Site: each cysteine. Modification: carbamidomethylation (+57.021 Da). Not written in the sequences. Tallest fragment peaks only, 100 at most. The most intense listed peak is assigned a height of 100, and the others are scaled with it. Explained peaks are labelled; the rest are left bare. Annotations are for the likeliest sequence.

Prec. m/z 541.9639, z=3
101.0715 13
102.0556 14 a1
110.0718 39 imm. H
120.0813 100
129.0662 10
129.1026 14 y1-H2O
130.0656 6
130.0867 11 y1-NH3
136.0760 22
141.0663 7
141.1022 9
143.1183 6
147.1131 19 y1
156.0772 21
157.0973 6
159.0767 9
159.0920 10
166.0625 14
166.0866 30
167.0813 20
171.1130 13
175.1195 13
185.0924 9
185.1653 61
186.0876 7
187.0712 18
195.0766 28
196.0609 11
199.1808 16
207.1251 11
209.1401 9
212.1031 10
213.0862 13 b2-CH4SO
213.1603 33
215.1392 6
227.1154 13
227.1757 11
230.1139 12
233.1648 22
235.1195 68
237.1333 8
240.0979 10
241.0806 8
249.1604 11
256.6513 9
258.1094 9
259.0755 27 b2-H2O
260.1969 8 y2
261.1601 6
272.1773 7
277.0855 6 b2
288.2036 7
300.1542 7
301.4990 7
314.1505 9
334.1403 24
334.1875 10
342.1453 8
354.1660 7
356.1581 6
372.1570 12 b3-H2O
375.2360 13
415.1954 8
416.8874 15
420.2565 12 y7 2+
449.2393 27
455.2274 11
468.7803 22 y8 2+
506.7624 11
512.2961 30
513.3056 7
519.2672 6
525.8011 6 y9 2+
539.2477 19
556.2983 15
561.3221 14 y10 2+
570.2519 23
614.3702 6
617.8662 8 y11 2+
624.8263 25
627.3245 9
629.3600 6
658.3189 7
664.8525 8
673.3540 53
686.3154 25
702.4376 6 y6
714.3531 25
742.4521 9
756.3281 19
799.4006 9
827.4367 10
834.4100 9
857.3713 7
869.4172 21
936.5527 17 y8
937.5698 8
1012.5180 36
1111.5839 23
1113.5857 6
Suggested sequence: EM(ox)LLANPHELSLLK
Est. probability: 90%
Could also be: nothing close
Modifications: oxidation on M2
Molecular formula: C72H122N18O22S
Precursor mass error: -0.2 ppm
Explained intensity: 16%
Bond coverage: 9 of 13
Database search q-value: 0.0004
From protein: DNA damage inducible 1 homolog 2 (DDI2, A0A1D5NXK6)
Location: 138-151
Organism: Gallus gallus
Precursor neutral mass: 1622.870 Da

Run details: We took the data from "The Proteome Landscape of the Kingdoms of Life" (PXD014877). Recorded for this sample: organism: Gallus gallus; fraction: high-pH fraction 7. Protease used: trypsin. MS instrument: Q Exactive | fragmentation: HCD.